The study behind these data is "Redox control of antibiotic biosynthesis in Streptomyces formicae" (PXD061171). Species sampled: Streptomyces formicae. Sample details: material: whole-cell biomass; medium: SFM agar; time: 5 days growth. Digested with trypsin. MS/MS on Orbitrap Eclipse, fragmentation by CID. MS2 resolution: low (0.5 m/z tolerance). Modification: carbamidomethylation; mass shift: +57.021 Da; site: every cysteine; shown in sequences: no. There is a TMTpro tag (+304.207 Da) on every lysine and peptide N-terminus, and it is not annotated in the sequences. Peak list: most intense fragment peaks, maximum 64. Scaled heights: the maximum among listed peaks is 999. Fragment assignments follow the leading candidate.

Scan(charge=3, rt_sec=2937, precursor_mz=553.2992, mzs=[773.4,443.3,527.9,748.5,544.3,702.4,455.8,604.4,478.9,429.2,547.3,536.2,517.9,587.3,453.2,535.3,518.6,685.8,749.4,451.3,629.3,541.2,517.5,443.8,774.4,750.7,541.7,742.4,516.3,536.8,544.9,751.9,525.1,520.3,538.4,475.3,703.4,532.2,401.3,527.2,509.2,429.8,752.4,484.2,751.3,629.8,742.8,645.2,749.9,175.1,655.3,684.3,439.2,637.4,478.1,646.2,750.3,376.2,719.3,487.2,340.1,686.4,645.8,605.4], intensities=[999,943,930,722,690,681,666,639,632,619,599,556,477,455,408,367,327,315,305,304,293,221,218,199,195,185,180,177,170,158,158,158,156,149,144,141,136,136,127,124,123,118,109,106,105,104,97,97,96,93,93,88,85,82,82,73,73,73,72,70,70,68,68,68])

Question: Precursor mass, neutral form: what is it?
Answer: 1656.876 Da = 3 × (m/z − 1.00728).

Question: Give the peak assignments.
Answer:
175.1 → y1 +R
401.3 → y3 +LL
587.3 → y5 +GE
702.4 → y6 +D
773.4 → y7 +A
455.8 → y8++ +H
484.2 → y9++ +G
527.9 → y10++ +S
376.2 → b1 +A
604.4 → b3 +VE
748.5 → b5 +SG
443.3 → b6++ +H
478.9 → b7++ +A
536.2 → b8++ +D
629.3 → b10++ +GE
685.8 → b11++ +L
742.4 → b12++ +L
475.3 → b2 or y9-H2O++
547.3 → prec-H2O+++
605.4 → b3 13C
703.4 → y6 13C
749.4 → b5 13C
774.4 → y7 13C

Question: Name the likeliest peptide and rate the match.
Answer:
1. AVESGHADGELLR, 0.99

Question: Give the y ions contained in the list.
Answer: y1, y3, y5, y6, y7, y8, y9 and y10.